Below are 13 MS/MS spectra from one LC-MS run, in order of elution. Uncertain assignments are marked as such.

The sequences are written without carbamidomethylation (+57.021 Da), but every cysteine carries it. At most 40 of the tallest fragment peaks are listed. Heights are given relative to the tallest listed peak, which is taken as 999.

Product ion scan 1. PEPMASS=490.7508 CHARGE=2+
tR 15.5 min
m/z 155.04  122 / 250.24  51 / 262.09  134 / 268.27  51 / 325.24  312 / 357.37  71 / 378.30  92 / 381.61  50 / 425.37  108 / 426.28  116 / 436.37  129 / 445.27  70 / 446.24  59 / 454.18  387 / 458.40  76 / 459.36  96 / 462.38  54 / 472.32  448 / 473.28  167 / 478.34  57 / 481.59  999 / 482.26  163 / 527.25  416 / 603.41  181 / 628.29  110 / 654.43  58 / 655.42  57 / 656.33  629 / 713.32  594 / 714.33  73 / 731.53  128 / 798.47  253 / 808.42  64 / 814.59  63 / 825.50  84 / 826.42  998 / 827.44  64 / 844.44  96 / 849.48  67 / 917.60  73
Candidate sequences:
* R(+10)CAEEGIK(+8) (99%)
Protein: Pyruvate carboxylase (pycA, A0A0H3JRU9)
Ions assigned: y1 +K(+8) 155.04, y2 +I 268.27, y3 +G 325.24, y4 +E 454.18, y6 +AE 654.43, b4 527.25, b5 +E 656.33, b6 +G 713.32, b6(2+) 357.37, b7 +I 826.42, y2-H2O 250.24, y4-H2O 436.37, b7-H2O 808.42, a5 628.29, precursor-H2O(2+) 481.59, b6 iso1 714.33, b7 iso1 827.44

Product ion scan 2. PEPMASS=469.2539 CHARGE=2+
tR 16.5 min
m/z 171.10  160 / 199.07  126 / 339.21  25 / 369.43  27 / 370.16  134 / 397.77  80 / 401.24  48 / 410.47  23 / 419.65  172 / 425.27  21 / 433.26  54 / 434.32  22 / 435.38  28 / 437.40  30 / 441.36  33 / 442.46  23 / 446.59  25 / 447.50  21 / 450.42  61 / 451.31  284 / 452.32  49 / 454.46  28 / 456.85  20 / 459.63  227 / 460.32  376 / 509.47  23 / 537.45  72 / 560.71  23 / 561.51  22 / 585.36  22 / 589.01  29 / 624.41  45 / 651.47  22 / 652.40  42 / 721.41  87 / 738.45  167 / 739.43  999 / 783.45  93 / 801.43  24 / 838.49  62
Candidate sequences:
* VVSDK(+8)MDK(+8) (99%)
Protein: Small ribosomal subunit protein uS17 (rpsQ, A6QJ83)
Ions assigned: y5 652.40, y6 +S 739.43, y6(2+) 370.16, y7 +V 838.49, y7(2+) 419.65, b2 +VV 199.07, b7 783.45, y6-H2O 721.41, b6-NH3 651.47, a2 171.10, a5 509.47, precursor-H2O(2+) 460.32

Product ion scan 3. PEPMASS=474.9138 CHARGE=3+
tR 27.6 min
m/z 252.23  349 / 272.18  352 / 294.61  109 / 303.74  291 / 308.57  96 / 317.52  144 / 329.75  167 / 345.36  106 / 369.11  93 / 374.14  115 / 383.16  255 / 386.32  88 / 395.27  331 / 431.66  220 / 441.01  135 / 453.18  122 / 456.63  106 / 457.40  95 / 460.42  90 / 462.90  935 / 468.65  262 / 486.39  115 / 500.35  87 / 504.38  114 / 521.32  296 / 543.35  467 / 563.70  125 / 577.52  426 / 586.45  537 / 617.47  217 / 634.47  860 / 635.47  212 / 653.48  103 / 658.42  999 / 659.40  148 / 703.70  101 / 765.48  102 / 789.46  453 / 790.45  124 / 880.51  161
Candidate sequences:
* QR(+10)EPLMDGPHPK(+8) (99%)
Protein: DUF2188 domain-containing protein (NWMN_2406, A0A0H3KIU5)
Ions assigned: y2 +PK(+8) 252.23, y4 +PH 486.39, y5 +G 543.35, y5(2+) 272.18, y6 +D 658.42, y6(2+) 329.75, y7 +M 789.46, y7(2+) 395.27, y9(2+) +PL 500.35, b4 521.32, b5 +L 634.47, b6 +M 765.48, b6(2+) 383.16, b7 +D 880.51, b7(2+) 441.01, b10(2+) +GPH 586.45, b8-H2O(2+) 460.42, b10-H2O(2+) 577.52, b5 iso1 635.47, y6 iso1 659.40, y7 iso1 790.45

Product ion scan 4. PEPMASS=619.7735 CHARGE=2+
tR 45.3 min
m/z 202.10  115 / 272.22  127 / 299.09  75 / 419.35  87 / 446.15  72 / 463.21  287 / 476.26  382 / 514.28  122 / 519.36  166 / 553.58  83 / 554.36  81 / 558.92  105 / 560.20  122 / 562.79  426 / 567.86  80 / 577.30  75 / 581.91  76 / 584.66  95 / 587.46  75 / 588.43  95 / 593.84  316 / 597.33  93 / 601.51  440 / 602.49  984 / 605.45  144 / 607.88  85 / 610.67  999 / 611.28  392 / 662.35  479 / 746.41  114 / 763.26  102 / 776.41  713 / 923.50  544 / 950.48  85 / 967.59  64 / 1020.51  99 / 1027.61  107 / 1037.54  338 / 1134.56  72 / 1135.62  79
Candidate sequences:
* NSNFNGEGFSR(+10) (99%)
Protein: Probable quinol oxidase subunit 2 (qoxA, Q99V36)
Ions assigned: y2 +SR(+10) 272.22, y3 +F 419.35, y4 +G 476.26, y5 +E 605.45, y6 +G 662.35, y7 +N 776.41, y8 +F 923.50, y9 +N 1037.54, y9(2+) 519.36, y10(2+) +S 562.79, b2 +NS 202.10, b4 +NF 463.21, b5 +N 577.30, b7 +GE 763.26, b9 +GF 967.59, y5-H2O 587.46, y9-NH3 1020.51, b3-NH3 299.09, b4-NH3 446.15, b5-NH3 560.20, b7-NH3 746.41, b9-NH3 950.48, precursor-H2O(2+) 610.67

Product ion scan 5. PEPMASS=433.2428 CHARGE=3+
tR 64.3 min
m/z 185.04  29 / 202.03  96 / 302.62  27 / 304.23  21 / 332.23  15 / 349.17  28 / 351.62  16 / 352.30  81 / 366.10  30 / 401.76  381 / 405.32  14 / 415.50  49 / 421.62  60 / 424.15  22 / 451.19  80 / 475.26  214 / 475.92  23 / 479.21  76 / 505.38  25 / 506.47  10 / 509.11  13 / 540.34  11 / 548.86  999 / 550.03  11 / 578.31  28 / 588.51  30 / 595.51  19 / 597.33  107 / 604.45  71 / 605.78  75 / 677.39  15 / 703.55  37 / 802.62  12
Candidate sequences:
* SNFFVVVNHVK(+8) (99%)
Protein: Homoserine dehydrogenase (metL, A0A0H3K8E1)
Ions assigned: y4 505.38, y5 +V 604.45, y5(2+) 302.62, y6 +V 703.55, y6(2+) 352.30, y7 +V 802.62, y7(2+) 401.76, y8(2+) +F 475.26, y9(2+) +F 548.86, y10(2+) +N 605.78, b2 +SN 202.03, b3 +F 349.17, b2-NH3 185.04, b4-NH3 479.21, b5-NH3 578.31, y10-NH3(2+) or y10-H2O(2+) 597.33, y4 iso1 506.47

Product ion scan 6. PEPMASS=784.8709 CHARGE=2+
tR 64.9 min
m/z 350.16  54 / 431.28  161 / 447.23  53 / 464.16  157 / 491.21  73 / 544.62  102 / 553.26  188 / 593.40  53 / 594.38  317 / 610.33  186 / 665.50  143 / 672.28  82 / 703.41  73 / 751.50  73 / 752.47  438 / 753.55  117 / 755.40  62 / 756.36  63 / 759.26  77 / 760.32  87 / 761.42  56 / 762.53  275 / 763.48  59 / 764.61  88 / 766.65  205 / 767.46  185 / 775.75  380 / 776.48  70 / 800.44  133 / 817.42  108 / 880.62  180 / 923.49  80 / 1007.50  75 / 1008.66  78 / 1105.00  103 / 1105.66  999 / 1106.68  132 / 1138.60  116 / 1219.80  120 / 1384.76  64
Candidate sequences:
* YGENPQQSAYFVR(+10) (99%)
Protein: Bifunctional purine biosynthesis protein PurH (purH, A6QFT1)
Ions assigned: y3 +FVR(+10) 431.28, y4 +Y 594.38, y5 +A 665.50, y6 +S 752.47, y7 +Q 880.62, y8 +Q 1008.66, y9 +P 1105.66, y9(2+) 553.26, y10 +N 1219.80, y10(2+) 610.33, y12(2+) +GE 703.41, b3 +YGE 350.16, b4 +N 464.16, b7 +PQQ 817.42, b10 +SAY 1138.60, b12 +FV 1384.76, b4-NH3 447.23, b6-NH3 672.28, b7-NH3 800.44, precursor-H2O(2+) 775.75, y6 iso1 753.55, y9 iso1 1106.68

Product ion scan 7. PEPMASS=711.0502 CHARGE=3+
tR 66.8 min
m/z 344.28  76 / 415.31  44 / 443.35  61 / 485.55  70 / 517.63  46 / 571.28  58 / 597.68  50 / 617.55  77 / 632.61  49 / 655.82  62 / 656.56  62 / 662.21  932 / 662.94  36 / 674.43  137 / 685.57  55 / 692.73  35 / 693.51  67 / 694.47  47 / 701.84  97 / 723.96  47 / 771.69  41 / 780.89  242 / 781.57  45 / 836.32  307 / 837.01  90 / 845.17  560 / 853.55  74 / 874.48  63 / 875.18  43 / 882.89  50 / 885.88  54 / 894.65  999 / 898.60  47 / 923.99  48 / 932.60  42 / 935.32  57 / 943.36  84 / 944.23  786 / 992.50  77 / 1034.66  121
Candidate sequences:
* FPVVQNVNAQGETDK(+8)EVIK(+8) (99%)
Ions assigned: y5 632.61, y9 1034.66, y11(2+) +AQ 617.55, y12(2+) +N 674.43, y13(2+) +V 723.96, y14(2+) +N 780.89, y15(2+) +Q 845.17, y16(2+) +V 894.65, y17(2+) +V 944.23, y18(3+) +P 662.21, b3 +FPV 344.28, b4 +V 443.35, b5 +Q 571.28, b6 +N 685.57, b8 +VN 898.60, b17(2+) 932.60, a4 415.31

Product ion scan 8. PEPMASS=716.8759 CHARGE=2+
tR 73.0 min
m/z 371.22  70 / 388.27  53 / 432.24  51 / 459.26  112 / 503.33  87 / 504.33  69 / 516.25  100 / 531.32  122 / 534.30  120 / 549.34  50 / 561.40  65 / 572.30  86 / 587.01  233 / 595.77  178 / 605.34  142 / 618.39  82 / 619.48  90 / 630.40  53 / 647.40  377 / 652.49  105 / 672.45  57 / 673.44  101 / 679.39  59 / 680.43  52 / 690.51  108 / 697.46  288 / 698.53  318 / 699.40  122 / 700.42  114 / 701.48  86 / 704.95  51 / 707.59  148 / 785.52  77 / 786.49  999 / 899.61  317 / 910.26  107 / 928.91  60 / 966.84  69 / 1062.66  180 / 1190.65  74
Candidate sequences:
* IEQYLAPGGYGVR(+10) (99%)
Ions assigned: y4 504.33, y5 +G 561.40, y6 +G 618.39, y8 +AP 786.49, y9 +L 899.61, y10 +Y 1062.66, y11 +Q 1190.65, b3 +IEQ 371.22, b4 +Y 534.30, b5 +L 647.40, y7-H2O 697.46, b4-H2O 516.25, b5-NH3 630.40, a5 619.48

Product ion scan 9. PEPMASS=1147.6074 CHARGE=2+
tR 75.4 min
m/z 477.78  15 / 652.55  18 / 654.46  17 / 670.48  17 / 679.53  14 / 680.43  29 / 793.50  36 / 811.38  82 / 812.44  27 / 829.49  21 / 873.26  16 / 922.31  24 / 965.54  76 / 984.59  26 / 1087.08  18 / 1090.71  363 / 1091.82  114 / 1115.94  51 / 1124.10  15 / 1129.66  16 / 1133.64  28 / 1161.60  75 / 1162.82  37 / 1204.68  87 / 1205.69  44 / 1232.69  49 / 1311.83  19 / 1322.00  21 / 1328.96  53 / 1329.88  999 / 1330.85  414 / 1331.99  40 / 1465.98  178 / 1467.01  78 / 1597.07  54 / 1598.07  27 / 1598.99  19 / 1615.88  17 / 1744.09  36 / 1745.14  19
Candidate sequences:
* YGSGSVFMK(+8)PAAPGTGVIAGGPVR(+10) (90%)
Protein: Small ribosomal subunit protein uS5 (rpsE, A6QJ75)
Ions assigned: y7 679.53, y12 1090.71, y13 +A 1161.60, y14 +A 1232.69, y15 +P 1329.88, y16 +K(+8) 1465.98, y17 +M 1597.07, y18 +F 1744.09, y19(2+) +V 922.31, b8 829.49, b9 +K(+8) 965.54, b11 +PA 1133.64, b12 +A 1204.68, b17 1615.88, y15-H2O 1311.83, b7-H2O 680.43, b8-H2O 811.38, y12 iso1 1091.82, b12 iso1 1205.69, y15 iso1 1330.85, y16 iso1 1467.01, y17 iso1 1598.07, y18 iso1 1745.14

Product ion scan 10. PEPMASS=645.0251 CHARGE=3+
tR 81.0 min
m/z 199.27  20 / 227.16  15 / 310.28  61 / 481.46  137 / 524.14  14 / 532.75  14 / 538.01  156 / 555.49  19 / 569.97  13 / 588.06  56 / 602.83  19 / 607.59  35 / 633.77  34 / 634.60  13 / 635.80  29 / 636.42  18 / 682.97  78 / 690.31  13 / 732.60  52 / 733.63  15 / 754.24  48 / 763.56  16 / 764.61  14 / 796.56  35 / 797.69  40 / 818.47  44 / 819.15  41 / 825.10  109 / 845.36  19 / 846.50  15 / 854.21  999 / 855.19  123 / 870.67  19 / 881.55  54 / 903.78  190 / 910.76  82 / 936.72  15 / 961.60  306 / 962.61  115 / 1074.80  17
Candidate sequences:
* ILAEQNVEAYQIGHIVK(+8) (75%)
* something else (25%)
Ions assigned: y13(2+) 754.24, y14(2+) +E 818.47, y15(2+) +A 854.21, y16(2+) +L 910.76, y16(3+) 607.59, a2 199.27

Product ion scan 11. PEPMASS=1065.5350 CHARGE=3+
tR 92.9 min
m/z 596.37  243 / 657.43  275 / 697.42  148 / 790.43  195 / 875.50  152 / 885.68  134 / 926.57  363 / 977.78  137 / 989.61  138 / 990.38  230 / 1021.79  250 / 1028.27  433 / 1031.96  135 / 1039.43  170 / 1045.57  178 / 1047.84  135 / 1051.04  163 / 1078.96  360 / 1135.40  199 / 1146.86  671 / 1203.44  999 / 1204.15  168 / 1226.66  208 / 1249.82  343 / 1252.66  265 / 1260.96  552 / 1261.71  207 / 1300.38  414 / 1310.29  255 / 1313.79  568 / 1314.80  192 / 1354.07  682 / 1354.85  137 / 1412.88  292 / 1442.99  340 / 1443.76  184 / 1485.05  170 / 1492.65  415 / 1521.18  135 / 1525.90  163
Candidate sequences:
* INNFSVDLK(+8)PNQYQIVSYHNDTPGMVGK(+8) (99%)
Protein: D-3-phosphoglycerate dehydrogenase (serA, A0A0H3KDB7)
Ions assigned: y6 596.37, y7 +T 697.42, y9 +ND 926.57, y11 +YH 1226.66, y12 +S 1313.79, y13 +V 1412.88, y14 +I 1525.90, y19(2+) 1078.96, y20(2+) +K(+8) 1146.86, y21(2+) +L 1203.44, y22(2+) +D 1260.96, y23(2+) +V 1310.29, y24(2+) +S 1354.07, y27(3+) +NNF 1028.27, b7 790.43, b19(2+) 1135.40, b21(2+) +ND 1249.82, b22(2+) +T 1300.38, b25(2+) +PGM 1442.99, b26(2+) +V 1492.65, b27(2+) +G 1521.18, y10-H2O 1045.57, b6-H2O or y12(2+) 657.43, y12 iso1 1314.80

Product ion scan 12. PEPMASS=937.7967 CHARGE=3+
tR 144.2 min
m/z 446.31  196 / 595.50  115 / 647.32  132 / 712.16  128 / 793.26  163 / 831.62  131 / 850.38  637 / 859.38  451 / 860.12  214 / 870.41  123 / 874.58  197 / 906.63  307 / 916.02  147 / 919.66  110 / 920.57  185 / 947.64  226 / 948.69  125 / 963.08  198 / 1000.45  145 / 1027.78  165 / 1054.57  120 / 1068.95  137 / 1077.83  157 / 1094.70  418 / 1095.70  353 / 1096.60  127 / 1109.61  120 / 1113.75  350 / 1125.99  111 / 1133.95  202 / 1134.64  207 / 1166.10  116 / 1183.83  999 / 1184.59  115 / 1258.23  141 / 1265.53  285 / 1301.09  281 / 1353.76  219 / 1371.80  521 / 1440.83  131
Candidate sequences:
* ATEEQAQELLNNVNYFGTMLVYAGK(+8) (90%)
Protein: Phosphate acetyltransferase (pta, P65862)
Ions assigned: y4 446.31, y9 947.64, y10 +F 1094.70, y12 +NY 1371.80, y14(2+) +NV 793.26, y16(2+) +LN 906.63, y17(2+) +L 963.08, y18(2+) +E 1027.78, b9 1000.45, b10 +L 1113.75, b13 +NNV 1440.83, b15(2+) +NY 859.38, b19(2+) 1077.83, b21(2+) +LV 1183.83, b22(2+) +Y 1265.53, b23(2+) +A 1301.09, y12-H2O 1353.76, b8-NH3 870.41, b13-H2O(2+) 712.16, y15(2+) or b15-H2O(2+) 850.38, y9 iso1 948.69, y10 iso1 1095.70

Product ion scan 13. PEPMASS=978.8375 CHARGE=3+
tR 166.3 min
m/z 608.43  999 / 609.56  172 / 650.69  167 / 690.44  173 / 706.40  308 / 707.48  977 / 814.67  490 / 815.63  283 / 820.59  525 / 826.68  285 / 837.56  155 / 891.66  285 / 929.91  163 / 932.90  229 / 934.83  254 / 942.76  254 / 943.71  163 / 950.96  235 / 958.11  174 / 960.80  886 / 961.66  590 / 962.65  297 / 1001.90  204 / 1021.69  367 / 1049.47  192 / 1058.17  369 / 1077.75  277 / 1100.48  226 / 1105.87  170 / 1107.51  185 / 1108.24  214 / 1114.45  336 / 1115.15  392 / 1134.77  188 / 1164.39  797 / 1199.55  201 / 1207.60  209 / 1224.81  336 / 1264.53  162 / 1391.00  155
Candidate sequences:
* AEEEK(+8)LEAIIDGEFQFDAAIVPGVAEK(+8) (90%)
Protein: Phosphate acetyltransferase (pta, P65862)
Ions assigned: y6 608.43, y7 +V 707.48, y8 +I 820.59, y9 +A 891.66, y10 +A 962.65, y11 +D 1077.75, y12 +F 1224.81, b7 837.56, b9 +AI 1021.69, b10 +I 1134.77, b16(2+) 929.91, b19(2+) +DAA 1058.17, b21(2+) +IV 1164.39, b26(2+) 1391.00, b6-H2O or y7-NH3 690.44, b20-H2O(2+) or y21-NH3(2+) 1105.87, y21(2+) or b20(2+) 1114.45, y6 iso1 609.56

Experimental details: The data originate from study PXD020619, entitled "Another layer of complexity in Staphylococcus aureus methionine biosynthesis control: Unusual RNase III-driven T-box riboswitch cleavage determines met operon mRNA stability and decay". Species of origin: Staphylococcus aureus subsp. aureus str. Newman. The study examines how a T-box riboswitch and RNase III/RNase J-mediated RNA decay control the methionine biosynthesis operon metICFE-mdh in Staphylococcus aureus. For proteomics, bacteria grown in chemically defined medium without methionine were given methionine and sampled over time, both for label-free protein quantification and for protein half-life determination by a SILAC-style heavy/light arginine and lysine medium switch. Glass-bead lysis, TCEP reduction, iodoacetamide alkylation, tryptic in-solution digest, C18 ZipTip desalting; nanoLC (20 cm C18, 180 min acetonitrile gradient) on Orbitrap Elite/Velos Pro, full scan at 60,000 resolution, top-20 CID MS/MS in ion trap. The proteins had been digested by trypsin. Fragmentation was done with CID. Fragment masses are of low resolution, good to about 0.5 m/z.